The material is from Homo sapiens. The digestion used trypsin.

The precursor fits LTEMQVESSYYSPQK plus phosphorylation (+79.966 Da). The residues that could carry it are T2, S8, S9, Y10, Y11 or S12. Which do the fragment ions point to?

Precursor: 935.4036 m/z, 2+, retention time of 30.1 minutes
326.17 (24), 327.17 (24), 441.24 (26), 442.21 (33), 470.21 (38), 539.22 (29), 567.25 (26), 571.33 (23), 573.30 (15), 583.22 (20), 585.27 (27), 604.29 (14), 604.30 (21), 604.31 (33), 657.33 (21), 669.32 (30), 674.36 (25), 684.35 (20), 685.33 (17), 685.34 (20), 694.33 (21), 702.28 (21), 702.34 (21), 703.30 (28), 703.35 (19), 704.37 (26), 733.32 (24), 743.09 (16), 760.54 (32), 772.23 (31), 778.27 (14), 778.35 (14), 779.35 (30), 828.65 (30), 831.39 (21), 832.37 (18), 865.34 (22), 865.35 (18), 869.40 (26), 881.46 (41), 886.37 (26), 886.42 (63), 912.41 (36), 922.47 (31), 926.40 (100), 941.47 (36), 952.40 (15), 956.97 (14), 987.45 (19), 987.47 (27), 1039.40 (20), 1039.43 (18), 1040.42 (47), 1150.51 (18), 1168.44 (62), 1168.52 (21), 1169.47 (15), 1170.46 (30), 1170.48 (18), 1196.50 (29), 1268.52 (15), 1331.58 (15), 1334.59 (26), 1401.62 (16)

The modification is on S12: LTEMQVESSYYS[Phospho]PQK. Agreement with y4 at 539.22 and b11 at 1331.58 is found for S12 but not for Y11. When tested against y4 at 539.22, y5 at 702.28 and b10 at 1168.52, the placement at S12 holds and the placement at Y10 does not. Modification at S12 explains y4 at 539.22, y5 at 702.28 and b10 at 1168.52; modification at S9 does not.

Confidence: 0.95
Peak assignments: 539.22 y4; 702.28 y5; 865.35 y6; 952.40 y7; 1039.40 y8; 1168.44 y9; 702.34 b6; 831.39 b7; 1168.52 b10; 1331.58 b11; 441.24 y4-98; 604.31 y5-98; 779.35 y13-98(2+); 326.17 b3-18; 585.27 b5-18; 684.35 b6-18; 685.33 b6-17; 987.45 b9-18; 1150.51 b10-18; 674.36 a6; 886.42 prec-98(2+); 926.40 prec-18(2+)